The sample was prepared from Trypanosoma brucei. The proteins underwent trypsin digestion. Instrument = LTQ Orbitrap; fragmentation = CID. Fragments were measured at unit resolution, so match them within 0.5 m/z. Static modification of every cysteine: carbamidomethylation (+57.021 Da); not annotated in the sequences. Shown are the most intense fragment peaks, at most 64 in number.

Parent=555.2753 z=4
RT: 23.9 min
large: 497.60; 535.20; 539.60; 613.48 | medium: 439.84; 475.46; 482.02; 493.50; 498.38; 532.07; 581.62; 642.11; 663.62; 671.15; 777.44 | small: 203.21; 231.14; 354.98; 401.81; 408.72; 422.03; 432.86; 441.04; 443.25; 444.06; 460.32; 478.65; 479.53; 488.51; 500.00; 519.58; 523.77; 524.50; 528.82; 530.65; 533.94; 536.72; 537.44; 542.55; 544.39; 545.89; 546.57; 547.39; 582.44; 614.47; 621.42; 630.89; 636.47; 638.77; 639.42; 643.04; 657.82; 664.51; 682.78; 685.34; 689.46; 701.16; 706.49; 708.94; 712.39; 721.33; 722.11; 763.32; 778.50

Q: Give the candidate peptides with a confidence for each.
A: TEFRDKTDYIM[Oxidation]YNPRPR, 0.99

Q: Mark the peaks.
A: 231.14 -> b2, 439.84 -> b7 2+, 475.46 -> y7 2+ or y11-H2O 3+, 497.60 -> b8 2+, 532.07 -> y8 2+, 613.48 -> y9 2+, 639.42 -> y5, 663.62 -> y15 3+, 671.15 -> y10 2+, 777.44 -> b6, 778.50 -> b6 isotope

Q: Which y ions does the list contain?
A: y5, y8, y9, y10 and y15.

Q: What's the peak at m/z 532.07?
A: m/z 532.07 is y8 2+: the last 8 residues (IMYNPRPR), charge 2+.